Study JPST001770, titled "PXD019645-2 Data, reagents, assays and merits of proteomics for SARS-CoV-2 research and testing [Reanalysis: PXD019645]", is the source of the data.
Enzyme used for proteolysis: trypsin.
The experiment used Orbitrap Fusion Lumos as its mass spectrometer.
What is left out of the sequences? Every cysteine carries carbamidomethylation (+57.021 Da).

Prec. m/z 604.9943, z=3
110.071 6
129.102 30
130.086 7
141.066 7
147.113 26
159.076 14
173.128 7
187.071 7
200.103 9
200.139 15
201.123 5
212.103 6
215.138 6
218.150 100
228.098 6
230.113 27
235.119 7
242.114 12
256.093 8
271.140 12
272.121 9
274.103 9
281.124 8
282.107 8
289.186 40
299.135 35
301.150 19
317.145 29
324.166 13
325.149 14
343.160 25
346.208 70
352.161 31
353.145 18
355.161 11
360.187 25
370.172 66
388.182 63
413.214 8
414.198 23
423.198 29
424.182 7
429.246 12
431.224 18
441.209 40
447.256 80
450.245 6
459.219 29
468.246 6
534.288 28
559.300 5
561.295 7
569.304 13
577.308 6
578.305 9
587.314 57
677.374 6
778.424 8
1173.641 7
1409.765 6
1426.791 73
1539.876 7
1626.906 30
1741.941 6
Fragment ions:
- 450.25: y4
- 578.31: y5 +Q
- 677.37: y6 +V
- 778.42: y7 +T
- 1173.64: y11
- 1426.79: y13 +PR
- 1539.88: y14 +L
- 1626.91: y15 +S
- 1741.94: y16 +D
- 187.07: b2 +AD
- 274.10: b3 +S
- 1409.77: y13-NH3
- 256.09: b3-H2O
- 159.08: a2
Top hit: ADSLPRPQGITVQFAGR
Certainty: very strong
Calculated monoisotopic mass: 1811.9642 Da; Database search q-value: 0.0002; Measured neutral mass: 1811.961 Da; Order not shown by the fragments: P5-R6, P7-I10, F14-R17